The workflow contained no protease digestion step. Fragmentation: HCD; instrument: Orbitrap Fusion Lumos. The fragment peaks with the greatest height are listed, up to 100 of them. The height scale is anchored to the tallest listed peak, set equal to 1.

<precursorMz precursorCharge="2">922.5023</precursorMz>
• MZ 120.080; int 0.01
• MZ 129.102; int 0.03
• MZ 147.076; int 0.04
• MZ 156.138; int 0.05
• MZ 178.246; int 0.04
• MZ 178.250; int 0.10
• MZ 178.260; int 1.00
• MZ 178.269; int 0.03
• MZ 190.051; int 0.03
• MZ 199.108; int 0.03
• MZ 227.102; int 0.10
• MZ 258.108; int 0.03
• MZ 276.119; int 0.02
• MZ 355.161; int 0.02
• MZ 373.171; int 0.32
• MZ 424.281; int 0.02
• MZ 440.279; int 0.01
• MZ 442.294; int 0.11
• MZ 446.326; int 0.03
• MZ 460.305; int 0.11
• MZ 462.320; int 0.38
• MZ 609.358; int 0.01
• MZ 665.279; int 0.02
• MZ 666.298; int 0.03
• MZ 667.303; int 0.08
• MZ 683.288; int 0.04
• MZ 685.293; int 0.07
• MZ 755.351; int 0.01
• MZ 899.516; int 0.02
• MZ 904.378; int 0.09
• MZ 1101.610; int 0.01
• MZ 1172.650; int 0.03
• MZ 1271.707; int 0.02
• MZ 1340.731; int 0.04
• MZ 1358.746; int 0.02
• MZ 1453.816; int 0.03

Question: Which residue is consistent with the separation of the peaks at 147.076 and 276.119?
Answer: The gap is 129.043, which matches glutamate (E), residue mass 129.043.

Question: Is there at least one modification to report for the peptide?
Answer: None to report.

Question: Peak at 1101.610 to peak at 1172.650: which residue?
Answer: A gap of 71.040 fits alanine (A), residue mass 71.037.

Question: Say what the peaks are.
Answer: 147.076 = y1+ +Q | 276.119 = y2+ +E | 373.171 = y3+ +P | 899.516 = b7+ | 1101.610 = b9+ +TT | 1172.650 = b10+ +A | 1271.707 = b11+ +V | 1358.746 = b12+ +S | 258.108 = y2-H2O+ | 355.161 = y3-H2O+ | 1340.731 = b12-H2O+ | 1453.816 = b13-H2O+

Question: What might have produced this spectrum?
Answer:
1. WLKTWALTTAVSIPEQ	confident, 99%

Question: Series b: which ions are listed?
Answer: b7, b9, b10, b11 and b12.

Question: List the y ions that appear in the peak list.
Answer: y1, y2 and y3.

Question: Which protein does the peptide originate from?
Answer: Immunoglobulin superfamily containing leucine-rich repeat protein (ISLR, O14498), residues 190 to 205.